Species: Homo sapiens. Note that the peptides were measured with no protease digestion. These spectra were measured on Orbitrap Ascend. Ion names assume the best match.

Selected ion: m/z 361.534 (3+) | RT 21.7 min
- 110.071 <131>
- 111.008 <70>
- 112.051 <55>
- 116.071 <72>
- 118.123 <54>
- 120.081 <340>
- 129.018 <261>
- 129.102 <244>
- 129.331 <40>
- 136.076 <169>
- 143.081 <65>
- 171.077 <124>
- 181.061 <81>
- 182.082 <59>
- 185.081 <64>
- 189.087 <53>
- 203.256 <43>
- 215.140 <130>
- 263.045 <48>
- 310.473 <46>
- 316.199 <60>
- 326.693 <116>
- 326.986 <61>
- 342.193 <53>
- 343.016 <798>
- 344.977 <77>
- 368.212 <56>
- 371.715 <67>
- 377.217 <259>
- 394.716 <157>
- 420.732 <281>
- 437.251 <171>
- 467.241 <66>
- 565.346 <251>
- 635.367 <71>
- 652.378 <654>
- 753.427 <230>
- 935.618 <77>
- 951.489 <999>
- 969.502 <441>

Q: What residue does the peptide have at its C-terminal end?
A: Y (tyrosine).

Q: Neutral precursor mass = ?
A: The neutral mass is 1081.580 Da, from (m/z − 1.00728) × 3.

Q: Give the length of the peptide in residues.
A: The peptide has 9 residues.

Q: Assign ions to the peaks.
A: immonium Y 136.076, internal ST-H2O 171.077, y1 182.082, internal ST 189.087, a2 215.140, y5(2+) 326.693, y6-H2O(2+) 368.212, y6(2+) 377.217, y7(2+) 420.732, y3 437.251, y4 565.346, y5 652.378, y6 753.427, y8-H2O 951.489, y8 969.502

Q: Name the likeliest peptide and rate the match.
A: IESTSKRVY, 99%

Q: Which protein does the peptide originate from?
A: Centrosome-associated protein 350 (CEP350, Q5VT06), residues 2963 to 2971.

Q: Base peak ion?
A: The ion observed at m/z 951.489 is y8-H2O. It represents the last 8 residues (ESTSKRVY), charge 1+ after loss of water.

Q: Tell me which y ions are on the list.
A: y1, y3, y4, y5, y6, y7 and y8.

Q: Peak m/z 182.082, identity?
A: m/z: 182.082 | Ion: y1 | Description: the last residue (Y), charge 1+